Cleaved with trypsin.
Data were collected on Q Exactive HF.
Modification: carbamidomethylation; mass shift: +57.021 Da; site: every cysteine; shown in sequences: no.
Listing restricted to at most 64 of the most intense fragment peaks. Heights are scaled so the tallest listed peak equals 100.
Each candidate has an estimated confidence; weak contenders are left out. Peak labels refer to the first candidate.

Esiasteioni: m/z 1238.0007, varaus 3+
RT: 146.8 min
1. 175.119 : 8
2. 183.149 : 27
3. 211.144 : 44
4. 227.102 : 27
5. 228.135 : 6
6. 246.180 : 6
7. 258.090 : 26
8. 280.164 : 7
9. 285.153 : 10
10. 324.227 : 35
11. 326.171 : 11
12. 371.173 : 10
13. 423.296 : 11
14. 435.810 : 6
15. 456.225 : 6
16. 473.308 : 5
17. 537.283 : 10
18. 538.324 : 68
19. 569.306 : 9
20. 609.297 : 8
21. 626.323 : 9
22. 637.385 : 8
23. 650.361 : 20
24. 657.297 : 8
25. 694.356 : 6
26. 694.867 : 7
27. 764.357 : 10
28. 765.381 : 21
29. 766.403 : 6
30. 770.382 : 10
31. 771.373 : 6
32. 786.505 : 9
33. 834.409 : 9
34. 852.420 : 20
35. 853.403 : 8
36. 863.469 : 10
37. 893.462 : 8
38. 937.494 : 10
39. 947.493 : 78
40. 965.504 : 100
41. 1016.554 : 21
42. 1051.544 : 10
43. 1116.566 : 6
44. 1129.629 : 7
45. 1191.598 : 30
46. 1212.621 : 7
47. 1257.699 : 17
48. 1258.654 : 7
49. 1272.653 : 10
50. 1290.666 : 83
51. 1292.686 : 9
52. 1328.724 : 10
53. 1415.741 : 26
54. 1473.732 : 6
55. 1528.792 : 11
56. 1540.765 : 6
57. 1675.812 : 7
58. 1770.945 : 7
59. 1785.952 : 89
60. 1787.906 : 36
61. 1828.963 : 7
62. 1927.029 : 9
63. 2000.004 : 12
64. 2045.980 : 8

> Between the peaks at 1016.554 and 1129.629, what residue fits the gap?
The spacing of 113.075 matches leucine or isoleucine (L/I), whose residue mass is 113.084.

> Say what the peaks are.
y2	246.180
y4	473.308
y7	786.505
y9	1016.554
y10	1129.629
y11	1257.699
y12	1328.724
y16	1785.952
y16++	893.462
y18	2000.004
b5	537.283
b6	650.361
b7	765.381
b8	852.420
b9	965.504
b11	1191.598
b12	1290.666
b13++	694.356
b18	1927.029
b8-H2O	834.409
b9-H2O	947.493
b12-H2O	1272.653
LP-CO internal	183.149
LP internal	211.144
PE internal	227.102
LN internal	228.135
PC internal	258.090
PLL internal	324.227
PEV internal	326.171
PCL internal	371.173
VPLL internal	423.296
PLLVD internal	538.324
PLLVDV internal	637.385
PCLSAQ internal	657.297

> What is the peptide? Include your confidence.
ASHIQLDSLPEVPLLVDVPCLSAQLDDSILNIVK (0.99)

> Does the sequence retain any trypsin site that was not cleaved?
Zero.

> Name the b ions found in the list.
b5, b6, b7, b8, b9, b11, b12, b13 and b18.

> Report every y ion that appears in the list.
y2, y4, y7, y9, y10, y11, y12, y16 and y18.